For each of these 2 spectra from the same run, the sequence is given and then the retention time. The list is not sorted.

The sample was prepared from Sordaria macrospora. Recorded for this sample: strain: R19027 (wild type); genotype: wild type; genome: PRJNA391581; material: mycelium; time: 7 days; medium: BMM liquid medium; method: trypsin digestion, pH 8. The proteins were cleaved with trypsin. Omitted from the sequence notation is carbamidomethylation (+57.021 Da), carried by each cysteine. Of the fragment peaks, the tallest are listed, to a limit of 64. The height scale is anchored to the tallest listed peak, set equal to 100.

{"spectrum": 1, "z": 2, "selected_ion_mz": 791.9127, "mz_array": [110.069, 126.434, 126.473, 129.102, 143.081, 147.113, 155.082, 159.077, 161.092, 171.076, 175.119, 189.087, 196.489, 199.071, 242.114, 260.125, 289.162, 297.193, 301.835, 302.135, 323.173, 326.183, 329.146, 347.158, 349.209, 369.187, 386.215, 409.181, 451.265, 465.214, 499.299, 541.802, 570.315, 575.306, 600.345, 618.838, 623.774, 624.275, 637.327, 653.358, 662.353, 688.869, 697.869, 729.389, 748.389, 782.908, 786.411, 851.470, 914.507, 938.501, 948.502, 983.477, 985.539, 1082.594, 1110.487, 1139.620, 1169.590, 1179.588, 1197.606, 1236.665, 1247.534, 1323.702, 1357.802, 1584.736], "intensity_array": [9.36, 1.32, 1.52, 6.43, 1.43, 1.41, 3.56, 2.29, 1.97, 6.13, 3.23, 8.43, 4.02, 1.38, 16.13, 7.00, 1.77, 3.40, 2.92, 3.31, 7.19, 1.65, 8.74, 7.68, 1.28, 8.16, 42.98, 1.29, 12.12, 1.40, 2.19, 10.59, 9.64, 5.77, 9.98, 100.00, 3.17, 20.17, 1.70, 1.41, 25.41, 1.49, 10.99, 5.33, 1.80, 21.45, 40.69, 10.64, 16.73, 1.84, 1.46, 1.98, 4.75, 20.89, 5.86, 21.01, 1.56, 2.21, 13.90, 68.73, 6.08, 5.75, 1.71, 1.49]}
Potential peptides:
#1 STASPGPAKGETIPGGR, secure, 99%
Ion assignments: internal-PG at 155.082; internal-AS at 159.077; a2 at 161.092; b2-H2O at 171.076; y1 at 175.119; b2 at 189.087; b3-H2O at 242.114; b3 at 260.125; y3 at 289.162; internal-PAK at 297.193; internal-PGPA at 323.173; b4-H2O at 329.146; b4 at 347.158; y4-NH3 at 369.187; y4 at 386.215; internal-PGPAK at 451.265; y5 at 499.299; y11^2 at 541.802; y12^2 at 570.315; y6 at 600.345; y13^2 at 618.838; y14-H2O^2 at 653.358; y14^2 at 662.353; y15-H2O^2 at 688.869; y15^2 at 697.869; y7 at 729.389; y16^2 at 748.389; parent-H2O^2 at 782.908; y8 at 786.411; y9 at 914.507; b11 at 983.477; y10 at 985.539; y11 at 1082.594; y12 at 1139.620; b13-H2O at 1179.588; b13 at 1197.606; y13 at 1236.665; y14 at 1323.702
Eluted at 12.8 min

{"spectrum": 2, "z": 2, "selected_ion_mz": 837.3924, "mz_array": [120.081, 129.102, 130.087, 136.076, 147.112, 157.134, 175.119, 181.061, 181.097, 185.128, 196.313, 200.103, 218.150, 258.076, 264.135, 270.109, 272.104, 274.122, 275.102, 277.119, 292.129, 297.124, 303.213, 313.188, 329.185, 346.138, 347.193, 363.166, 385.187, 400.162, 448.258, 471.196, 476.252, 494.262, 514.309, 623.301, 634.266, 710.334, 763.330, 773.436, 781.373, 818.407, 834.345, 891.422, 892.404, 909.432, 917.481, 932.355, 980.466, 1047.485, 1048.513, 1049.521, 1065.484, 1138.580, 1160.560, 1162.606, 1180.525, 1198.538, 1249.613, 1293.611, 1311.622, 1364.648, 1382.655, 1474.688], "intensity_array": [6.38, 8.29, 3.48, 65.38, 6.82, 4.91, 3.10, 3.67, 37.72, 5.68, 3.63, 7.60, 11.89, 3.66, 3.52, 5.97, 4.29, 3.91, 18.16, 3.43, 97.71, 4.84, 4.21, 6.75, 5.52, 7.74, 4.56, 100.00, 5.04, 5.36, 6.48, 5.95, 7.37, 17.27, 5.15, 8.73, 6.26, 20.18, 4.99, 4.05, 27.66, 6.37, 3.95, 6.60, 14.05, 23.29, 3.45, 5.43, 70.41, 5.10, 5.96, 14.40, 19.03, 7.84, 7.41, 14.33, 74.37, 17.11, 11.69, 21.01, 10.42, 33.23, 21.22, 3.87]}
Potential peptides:
#1 YQALW[+31.9898]AQASEFEAK, probable, 90%
Ion assignments: immonium F at 120.081; y1-H2O at 129.102; y1-NH3 at 130.087; immonium Y at 136.076; y1 at 147.112; internal-AL-CO at 157.134; internal-AL at 185.128; internal-QA at 200.103; y2 at 218.150; a2 at 264.135; b2-H2O at 274.122; b2-NH3 at 275.102; internal-EF at 277.119; b2 at 292.129; internal-QAL at 313.188; y3-H2O at 329.185; b3-NH3 at 346.138; y3 at 347.193; b3 at 363.166; a4 at 448.258; b4 at 476.252; y4 at 494.262; y5 at 623.301; y6 at 710.334; y7 at 781.373; y8-H2O at 891.422; y8-NH3 at 892.404; y8 at 909.432; y9 at 980.466; b10 at 1180.525; y10 at 1198.538; y11-H2O at 1293.611; y11 at 1311.622; y12-H2O at 1364.648; y12 at 1382.655
Eluted at 50.7 min